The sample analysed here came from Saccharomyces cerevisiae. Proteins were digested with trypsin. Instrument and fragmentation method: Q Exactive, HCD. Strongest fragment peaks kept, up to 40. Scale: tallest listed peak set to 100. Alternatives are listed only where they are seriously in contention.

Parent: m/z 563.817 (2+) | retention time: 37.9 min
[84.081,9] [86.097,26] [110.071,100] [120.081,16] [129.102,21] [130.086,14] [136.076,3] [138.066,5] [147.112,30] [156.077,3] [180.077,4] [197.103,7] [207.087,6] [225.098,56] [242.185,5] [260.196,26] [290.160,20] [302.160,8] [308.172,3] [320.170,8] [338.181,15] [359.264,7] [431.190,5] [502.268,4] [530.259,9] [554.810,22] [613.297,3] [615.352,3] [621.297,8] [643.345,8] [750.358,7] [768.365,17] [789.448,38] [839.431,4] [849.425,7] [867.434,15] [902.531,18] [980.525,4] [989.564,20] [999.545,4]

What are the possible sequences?
HSLPEGFVLK, probability 99%

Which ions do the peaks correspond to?
y1 147.112, y2 260.196, y3 359.264, y7 789.448, y8 902.531, y9 989.564, b2 225.098, b3 338.181, b6 621.297, b7 768.365, b8 867.434, b9 980.525, y1-H2O 129.102, y1-NH3 130.086, y2-H2O 242.185, b2-H2O 207.087, b3-H2O 320.170, b7-H2O 750.358, b8-H2O 849.425, a2 197.103, precursor-H2O++ 554.810, internal PEGF 431.190, internal PEGFV 530.259, internal PEGFVL 643.345, immonium K-NH3 84.081, immonium L/I 86.097, immonium H 110.071, immonium F 120.081

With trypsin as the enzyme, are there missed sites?
Missed sites: 0.

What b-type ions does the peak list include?
b2, b3, b6, b7, b8 and b9.